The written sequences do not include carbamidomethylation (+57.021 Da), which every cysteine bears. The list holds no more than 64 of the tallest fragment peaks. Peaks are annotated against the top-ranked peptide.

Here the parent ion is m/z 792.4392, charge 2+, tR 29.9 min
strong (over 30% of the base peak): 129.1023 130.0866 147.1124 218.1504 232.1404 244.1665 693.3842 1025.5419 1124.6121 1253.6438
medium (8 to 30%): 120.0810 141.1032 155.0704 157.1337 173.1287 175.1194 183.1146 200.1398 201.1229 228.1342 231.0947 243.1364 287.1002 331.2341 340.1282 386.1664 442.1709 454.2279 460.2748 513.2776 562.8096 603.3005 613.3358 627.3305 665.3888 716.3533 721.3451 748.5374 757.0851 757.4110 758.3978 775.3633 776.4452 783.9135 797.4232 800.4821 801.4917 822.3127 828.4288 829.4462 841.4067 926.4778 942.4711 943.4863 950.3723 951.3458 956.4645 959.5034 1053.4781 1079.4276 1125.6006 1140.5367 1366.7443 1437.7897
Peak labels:
147.1124  y1
218.1504  y2
331.2341  y3
460.2748  y4
959.5034  y9
797.4232  b8
926.4778  b9
1025.5419  b10
513.2776  b10^2
1124.6121  b11
562.8096  b11^2
1253.6438  b12
627.3305  b12^2
1366.7443  b13
1437.7897  b14
129.1023  y1-H2O
130.0866  y1-NH3
200.1398  y2-H2O
201.1229  y2-NH3
942.4711  y9-NH3
157.1337  a2
783.9135  precursor-NH3^2
228.1342  int. IN
243.1364  int. EL
First choice: AIINGRGDEVVELAK, almost certain
Error: -2.5 ppm; Backbone bonds with an ion: 8 of 14; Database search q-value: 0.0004; Measured neutral mass: 1582.864 Da

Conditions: Digest: trypsin. For these measurements the instrument was LTQ Orbitrap Elite and fragmentation was done by HCD.